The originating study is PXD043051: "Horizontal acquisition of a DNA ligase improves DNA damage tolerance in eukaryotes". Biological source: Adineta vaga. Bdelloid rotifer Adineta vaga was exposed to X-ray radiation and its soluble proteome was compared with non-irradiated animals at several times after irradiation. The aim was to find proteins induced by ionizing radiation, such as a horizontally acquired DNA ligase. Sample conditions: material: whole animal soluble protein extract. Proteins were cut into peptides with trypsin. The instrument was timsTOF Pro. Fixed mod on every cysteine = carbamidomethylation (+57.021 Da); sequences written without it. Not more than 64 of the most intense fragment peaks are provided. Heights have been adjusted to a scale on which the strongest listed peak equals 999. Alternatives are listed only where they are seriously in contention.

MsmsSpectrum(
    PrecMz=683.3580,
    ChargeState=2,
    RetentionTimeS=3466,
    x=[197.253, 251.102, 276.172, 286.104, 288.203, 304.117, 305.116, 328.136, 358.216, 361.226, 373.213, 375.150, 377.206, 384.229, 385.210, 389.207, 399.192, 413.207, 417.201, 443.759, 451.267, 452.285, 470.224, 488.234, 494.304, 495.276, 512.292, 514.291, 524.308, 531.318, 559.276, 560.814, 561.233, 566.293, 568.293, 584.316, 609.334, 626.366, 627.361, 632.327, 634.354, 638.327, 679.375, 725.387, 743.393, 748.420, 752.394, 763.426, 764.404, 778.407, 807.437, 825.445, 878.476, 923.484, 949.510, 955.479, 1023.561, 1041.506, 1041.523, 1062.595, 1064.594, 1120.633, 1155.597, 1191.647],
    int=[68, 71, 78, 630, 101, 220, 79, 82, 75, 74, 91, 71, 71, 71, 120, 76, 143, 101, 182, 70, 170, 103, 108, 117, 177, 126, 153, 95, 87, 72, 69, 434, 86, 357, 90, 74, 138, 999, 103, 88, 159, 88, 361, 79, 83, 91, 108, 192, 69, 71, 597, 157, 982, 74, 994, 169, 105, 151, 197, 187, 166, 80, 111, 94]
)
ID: SSELAAQLDYLR 0.99
Chemical formula: C59H96N16O21
Precursor mass error: +5.7 ppm
Share of listed intensity explained: 48%
Bond coverage: 9 of 11
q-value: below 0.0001
Observed mass: 1364.701 Da
Residues the ladder does not order: L11-R12
Marked peaks:
b3-H2O+	286.104
y2+	288.203
b3+	304.117
int(ELAA)	385.210
a4+	389.207
b4-H2O+	399.192
b4+	417.201
y3+	451.267
b5-H2O+	470.224
b5+	488.234
b6+	559.276
y4+	566.293
y5+	679.375
y6+	807.437
y7+	878.476
y8+	949.510
y9+	1062.595
y10+	1191.647